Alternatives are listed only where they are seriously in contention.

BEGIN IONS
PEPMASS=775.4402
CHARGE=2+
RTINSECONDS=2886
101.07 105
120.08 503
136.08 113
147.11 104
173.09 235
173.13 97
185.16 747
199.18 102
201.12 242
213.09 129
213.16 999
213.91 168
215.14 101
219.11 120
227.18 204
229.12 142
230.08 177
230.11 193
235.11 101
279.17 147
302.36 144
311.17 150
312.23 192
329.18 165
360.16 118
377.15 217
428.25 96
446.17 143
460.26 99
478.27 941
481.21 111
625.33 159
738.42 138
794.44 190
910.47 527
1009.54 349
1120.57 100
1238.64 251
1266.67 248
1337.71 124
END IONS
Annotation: 147.11 -> y1 +K | 478.27 -> y4 +PSF | 625.33 -> y5 +F | 738.42 -> y6 +L | 910.47 -> y8 +GD | 1009.54 -> y9 +V | 1238.64 -> y11 +TQ | 1337.71 -> y12 +V | 213.16 -> b2 +VI | 312.23 -> b3 +V | 460.26 -> y4-H2O | 1120.57 -> y10-NH3 | 794.44 -> b8-H2O | 185.16 -> a2 | 173.13 -> int VT-CO | 201.12 -> int VT | 229.12 -> int DL | 230.11 -> int TQ | 235.11 -> int SF | 311.17 -> int VTQ-H2O | 329.18 -> int VTQ | 428.25 -> int VTQV | 101.07 -> immonium Q | 120.08 -> immonium F
Assignment: VIVTQVGDLFPSFK (very likely, 90%)
Chemical formula: C74H116N16O20
Calculated mass: 1548.8552 Da
Error: +6.9 ppm
Matched intensity: 73%
Bond coverage: 8 of 13
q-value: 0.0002
Precursor neutral mass: 1548.866 Da
Cleavage: one end was not made by the enzyme
Order not shown by the fragments: V1-I2, T4-Q5, G7-D8, P11-F13

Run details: Organism: Legionella pneumophila. The protein sample was treated with trypsin for digestion. The fragmentation method was HCD, and the measurements were made on Q Exactive.